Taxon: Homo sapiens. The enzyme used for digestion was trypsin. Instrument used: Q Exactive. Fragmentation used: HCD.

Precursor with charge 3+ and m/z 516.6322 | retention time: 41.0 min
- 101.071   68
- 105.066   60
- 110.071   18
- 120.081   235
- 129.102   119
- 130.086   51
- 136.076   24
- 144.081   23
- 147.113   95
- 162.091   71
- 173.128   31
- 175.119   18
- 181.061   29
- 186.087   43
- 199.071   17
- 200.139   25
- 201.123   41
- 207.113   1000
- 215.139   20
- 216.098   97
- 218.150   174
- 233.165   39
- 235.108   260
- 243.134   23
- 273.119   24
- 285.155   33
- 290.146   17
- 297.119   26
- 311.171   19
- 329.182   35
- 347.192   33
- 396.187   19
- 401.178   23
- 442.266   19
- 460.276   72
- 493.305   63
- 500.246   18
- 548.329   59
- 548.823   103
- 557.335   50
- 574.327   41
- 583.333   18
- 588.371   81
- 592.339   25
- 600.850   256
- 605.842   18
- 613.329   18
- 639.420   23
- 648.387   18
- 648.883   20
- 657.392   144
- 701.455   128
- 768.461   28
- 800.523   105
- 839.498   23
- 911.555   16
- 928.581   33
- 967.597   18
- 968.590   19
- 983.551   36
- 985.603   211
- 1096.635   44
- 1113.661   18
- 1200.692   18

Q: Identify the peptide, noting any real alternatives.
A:
#1 SFLSQGQVLKLEAK (99%)

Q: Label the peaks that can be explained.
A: 101.071 -> immonium Q | 120.081 -> immonium F | 129.102 -> y1-H2O | 130.086 -> y1-NH3 | 147.113 -> y1 | 186.087 -> int QG | 200.139 -> y2-H2O | 201.123 -> y2-NH3 | 207.113 -> a2 | 215.139 -> int LE-CO | 216.098 -> int SQ | 218.150 -> y2 | 235.108 -> b2 | 243.134 -> int LE | 273.119 -> int SQG | 285.155 -> int GQV | 329.182 -> y3-H2O | 347.192 -> y3 | 401.178 -> int SQGQ | 442.266 -> y4-H2O | 460.276 -> y4 | 493.305 -> y9²⁺ | 548.329 -> y10-H2O²⁺ | 548.823 -> y10-NH3²⁺ | 557.335 -> y10²⁺ | 588.371 -> y5 | 592.339 -> b11-H2O²⁺ | 600.850 -> y11²⁺ | 648.387 -> y12-H2O²⁺ | 648.883 -> y12-NH3²⁺ | 657.392 -> y12²⁺ | 701.455 -> y6 | 800.523 -> y7 | 911.555 -> y8-NH3 | 928.581 -> y8 | 967.597 -> y9-H2O | 985.603 -> y9 | 1096.635 -> y10-NH3 | 1113.661 -> y10 | 1200.692 -> y11

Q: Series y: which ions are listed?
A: y1, y2, y3, y4, y5, y6, y7, y8, y9, y10, y11 and y12.